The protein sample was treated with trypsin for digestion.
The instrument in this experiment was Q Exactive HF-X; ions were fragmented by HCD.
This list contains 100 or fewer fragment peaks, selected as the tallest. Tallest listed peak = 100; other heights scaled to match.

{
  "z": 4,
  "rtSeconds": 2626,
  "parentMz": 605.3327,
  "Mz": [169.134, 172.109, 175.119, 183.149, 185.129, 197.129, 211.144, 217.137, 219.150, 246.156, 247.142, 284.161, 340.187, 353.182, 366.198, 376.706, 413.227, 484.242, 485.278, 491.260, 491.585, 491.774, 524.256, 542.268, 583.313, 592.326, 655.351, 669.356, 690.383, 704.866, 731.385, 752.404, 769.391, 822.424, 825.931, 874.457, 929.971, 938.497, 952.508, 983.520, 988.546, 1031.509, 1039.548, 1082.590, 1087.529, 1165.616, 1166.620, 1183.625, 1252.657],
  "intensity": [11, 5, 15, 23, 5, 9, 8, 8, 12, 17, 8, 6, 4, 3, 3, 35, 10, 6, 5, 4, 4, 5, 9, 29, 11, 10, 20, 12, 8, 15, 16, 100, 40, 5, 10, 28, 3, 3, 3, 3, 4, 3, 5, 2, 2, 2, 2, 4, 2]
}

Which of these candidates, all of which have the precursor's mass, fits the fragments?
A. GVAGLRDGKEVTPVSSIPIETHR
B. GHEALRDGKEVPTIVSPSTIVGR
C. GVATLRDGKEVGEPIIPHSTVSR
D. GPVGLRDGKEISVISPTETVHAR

A = GVAGLRDGKEVTPVSSIPIETHR. Matched fragment ions of the b and y series: 14 for A, 2 for B, 3 for C and 4 for D.

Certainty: firm
Peak annotations: 169.134 = internal PV-CO, 175.119 = y1, 183.149 = internal IP-CO, 197.129 = internal PV, 211.144 = internal IP, 284.161 = internal PVS, 340.187 = internal PIE, 376.706 = y6^2+, 413.227 = y3, 524.256 = y4-H2O, 542.268 = y4, 583.313 = b12-H2O^2+, 592.326 = b12^2+, 655.351 = y5, 669.356 = b7, 690.383 = b14^2+, 752.404 = y6, 952.508 = y8, 983.520 = b10, 1039.548 = y9, 1082.590 = b11, 1165.616 = b12-H2O, 1166.620 = b12-NH3, 1183.625 = b12